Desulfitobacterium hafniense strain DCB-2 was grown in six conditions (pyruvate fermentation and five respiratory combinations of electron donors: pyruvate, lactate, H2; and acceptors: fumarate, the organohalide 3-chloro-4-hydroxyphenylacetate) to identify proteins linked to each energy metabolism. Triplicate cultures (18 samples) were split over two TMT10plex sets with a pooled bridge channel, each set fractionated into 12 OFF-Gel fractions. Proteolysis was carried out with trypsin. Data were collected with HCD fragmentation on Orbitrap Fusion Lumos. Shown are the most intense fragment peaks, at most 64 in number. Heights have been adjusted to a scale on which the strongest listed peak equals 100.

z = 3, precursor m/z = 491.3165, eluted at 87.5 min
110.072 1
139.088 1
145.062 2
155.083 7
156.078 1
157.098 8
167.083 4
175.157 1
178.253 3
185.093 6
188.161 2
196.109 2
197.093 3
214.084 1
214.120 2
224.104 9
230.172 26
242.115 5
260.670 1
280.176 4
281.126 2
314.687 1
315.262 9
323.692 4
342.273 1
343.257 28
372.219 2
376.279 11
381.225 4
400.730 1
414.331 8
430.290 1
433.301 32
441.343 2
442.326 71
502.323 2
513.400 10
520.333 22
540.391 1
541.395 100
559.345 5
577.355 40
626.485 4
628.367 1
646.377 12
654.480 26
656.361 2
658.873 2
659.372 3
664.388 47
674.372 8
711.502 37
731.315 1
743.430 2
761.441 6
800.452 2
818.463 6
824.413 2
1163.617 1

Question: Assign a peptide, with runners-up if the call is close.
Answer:
1. [TMT6plex]-LVVIGPSGSGK[TMT6plex]: almost certain

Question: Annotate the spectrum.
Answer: int SG at 145.062, int GP at 155.083, int PS-CO at 157.098, int PS-H2O at 167.083, int PS at 185.093, int GPS-H2O at 224.104, whole tag at 230.172, int GPS at 242.115, y3++ at 260.670, y4-H2O++ at 280.176, a1 at 315.262, y5-H2O++ at 323.692, b1 at 343.257, y6-H2O++ at 372.219, y1 at 376.279, y6++ at 381.225, y7-H2O++ at 400.730, a2 at 414.331, y2 at 433.301, b2 at 442.326, y3-H2O at 502.323, a3 at 513.400, y3 at 520.333, b3 at 541.395, y4-H2O at 559.345, y4 at 577.355, a4 at 626.485, y5-H2O at 646.377, b4 at 654.480, y5 at 664.388, b5 at 711.502, y6-H2O at 743.430, y6 at 761.441, y7-H2O at 800.452, y7 at 818.463

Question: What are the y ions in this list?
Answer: y1, y2, y3, y4, y5, y6 and y7.